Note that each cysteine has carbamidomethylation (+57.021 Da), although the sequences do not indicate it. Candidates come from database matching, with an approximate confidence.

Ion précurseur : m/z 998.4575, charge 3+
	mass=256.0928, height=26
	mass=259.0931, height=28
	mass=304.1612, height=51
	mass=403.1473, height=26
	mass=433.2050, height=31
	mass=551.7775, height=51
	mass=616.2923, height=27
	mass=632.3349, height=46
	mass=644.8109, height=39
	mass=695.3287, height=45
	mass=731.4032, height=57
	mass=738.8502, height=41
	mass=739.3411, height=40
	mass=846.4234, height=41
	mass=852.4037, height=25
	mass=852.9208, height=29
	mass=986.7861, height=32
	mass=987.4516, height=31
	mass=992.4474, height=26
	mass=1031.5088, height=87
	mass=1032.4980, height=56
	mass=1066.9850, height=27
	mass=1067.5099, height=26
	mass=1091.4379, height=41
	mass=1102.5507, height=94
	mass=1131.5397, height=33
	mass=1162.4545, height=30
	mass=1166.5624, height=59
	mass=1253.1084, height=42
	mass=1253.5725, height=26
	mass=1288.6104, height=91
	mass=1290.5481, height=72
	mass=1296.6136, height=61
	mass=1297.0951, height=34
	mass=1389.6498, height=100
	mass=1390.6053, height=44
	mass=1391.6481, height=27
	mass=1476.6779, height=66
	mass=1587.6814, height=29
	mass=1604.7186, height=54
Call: GSEESGDAKTEAQVQSTGEAGQDVAKEER
Reliability: 0.99
Formula: C118H193N37O54 | Theoretical neutral mass: 2992.3494 Da | Mass error: +0.4 ppm | Intensity explained: 70% | Species: Bacillus atrophaeus | Order not fixed by the main ion series: G1-E4, S5-D7, A8-E11, A12-Q13, V14-Q15, G21-Q22, A25-K26, E28-R29
Fragment assignments: y2 = 304.1612, y3 = 433.2050, y5 = 632.3349, y6 = 731.4032, y7 = 846.4234, y9 = 1031.5088, y10 = 1102.5507, y10++ = 551.7775, y11++ = 616.2923, y12 = 1288.6104, y12++ = 644.8109, y13 = 1389.6498, y13++ = 695.3287, y14 = 1476.6779, y14++ = 738.8502, y16++ = 852.4037, y22++ = 1166.5624, b4 = 403.1473, b11 = 1091.4379, b13 = 1290.5481, b16 = 1604.7186, b3-H2O = 256.0928, b16-NH3 = 1587.6814, precursor-H2O+++ = 992.4474, EE internal = 259.0931

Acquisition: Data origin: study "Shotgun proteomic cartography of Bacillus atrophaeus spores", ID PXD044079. Derived from Bacillus atrophaeus ATCC 9372. Recorded for this sample: strain: ATCC 9372; material: spores; extract: SDS-PAGE single band, trypsin digest. Digestion of the proteins employed trypsin. Data acquired on Q Exactive HF.